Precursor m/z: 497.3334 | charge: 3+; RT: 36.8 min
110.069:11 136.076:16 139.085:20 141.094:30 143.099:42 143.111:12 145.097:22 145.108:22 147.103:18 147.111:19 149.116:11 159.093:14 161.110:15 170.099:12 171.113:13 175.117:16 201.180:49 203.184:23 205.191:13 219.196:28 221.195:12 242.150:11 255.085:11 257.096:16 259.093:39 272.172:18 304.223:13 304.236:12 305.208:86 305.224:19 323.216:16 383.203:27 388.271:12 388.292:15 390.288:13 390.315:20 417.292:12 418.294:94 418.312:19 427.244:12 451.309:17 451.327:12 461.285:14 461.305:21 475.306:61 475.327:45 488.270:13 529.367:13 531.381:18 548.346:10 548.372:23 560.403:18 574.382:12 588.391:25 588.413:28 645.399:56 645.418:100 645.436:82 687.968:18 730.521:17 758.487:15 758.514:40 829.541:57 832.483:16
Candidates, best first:
  [+304.2054]-IGLGLALK[+304.2054]P [95%]
Mods: an iTRAQ 8-plex tag on the N-terminus and an iTRAQ 8-plex tag on K8 | Calculated mass: 1488.9853 Da | Precursor error: -4.7 ppm | Backbone bonds with an ion: 8 of 8 | Observed mass: 1488.978 Da | Residues the ladder does not order: none
Explained peaks:
y2: 548.372
b1: 418.294
b2: 475.327
b3: 588.413
b4: 645.418
b5: 758.514
b6: 829.541
b8++: 687.968
a3: 560.403
internal GLA: 242.150

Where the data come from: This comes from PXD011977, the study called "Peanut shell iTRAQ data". Source organism: Arachis hypogaea. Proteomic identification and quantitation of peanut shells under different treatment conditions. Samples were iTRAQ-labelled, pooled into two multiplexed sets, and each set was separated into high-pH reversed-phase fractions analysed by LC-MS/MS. Experimental condition: run type: fraction series; material: shell; extract: high-pH reversed-phase peptide fraction; itraq channels: mixed treatment conditions. Proteolytic enzyme: trypsin. Instrument for these spectra: TripleTOF 5600.